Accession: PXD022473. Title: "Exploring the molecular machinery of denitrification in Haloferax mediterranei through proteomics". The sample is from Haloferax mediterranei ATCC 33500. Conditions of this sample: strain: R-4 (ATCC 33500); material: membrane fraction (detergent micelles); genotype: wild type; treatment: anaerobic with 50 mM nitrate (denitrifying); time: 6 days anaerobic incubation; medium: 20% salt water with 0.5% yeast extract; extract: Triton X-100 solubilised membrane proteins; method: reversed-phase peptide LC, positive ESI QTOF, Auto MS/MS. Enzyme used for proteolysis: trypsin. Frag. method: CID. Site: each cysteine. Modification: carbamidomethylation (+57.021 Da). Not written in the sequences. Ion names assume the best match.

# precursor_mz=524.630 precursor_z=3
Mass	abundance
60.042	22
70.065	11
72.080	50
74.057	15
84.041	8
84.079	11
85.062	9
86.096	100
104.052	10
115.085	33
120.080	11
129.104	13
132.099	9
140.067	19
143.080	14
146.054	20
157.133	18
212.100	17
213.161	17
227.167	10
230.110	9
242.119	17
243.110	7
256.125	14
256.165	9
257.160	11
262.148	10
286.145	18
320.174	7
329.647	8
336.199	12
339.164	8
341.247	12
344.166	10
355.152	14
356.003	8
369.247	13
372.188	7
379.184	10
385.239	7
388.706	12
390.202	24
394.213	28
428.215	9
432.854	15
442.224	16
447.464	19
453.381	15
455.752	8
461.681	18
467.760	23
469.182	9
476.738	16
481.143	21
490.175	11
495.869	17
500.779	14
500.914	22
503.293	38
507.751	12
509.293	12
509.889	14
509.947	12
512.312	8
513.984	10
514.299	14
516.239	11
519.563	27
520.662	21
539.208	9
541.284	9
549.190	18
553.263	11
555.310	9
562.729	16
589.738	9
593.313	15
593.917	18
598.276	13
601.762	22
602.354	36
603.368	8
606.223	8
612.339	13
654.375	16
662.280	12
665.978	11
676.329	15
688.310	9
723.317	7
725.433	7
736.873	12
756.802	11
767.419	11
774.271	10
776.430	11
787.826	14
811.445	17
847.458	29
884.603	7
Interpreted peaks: 262.148 [y2 +SR], 390.202 [y3 +Q], 503.293 [y4 +L], 602.354 [y5 +V], 776.430 [y7 +SS], 847.458 [y8 +A], 509.293 [y10^2 +VA], 143.080 [b2 +AA], 256.165 [b3 +L], 369.247 [b4 +I], 555.310 [b6 +AD], 654.375 [b7 +V], 725.433 [b8 +A], 336.199 [y6-18^2], 500.779 [y10-17^2], 593.313 [y12-18^2], 115.085 [a2], 72.080 [imm. V], 86.096 [imm. L/I]
Plausible peptides:
1. AALIADVAASSVLQSR (0.99)
Modified residues: none
Formula: C67H118N20O23
Bond coverage: 11 of 15
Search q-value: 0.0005
Neutral mass: 1570.868 Da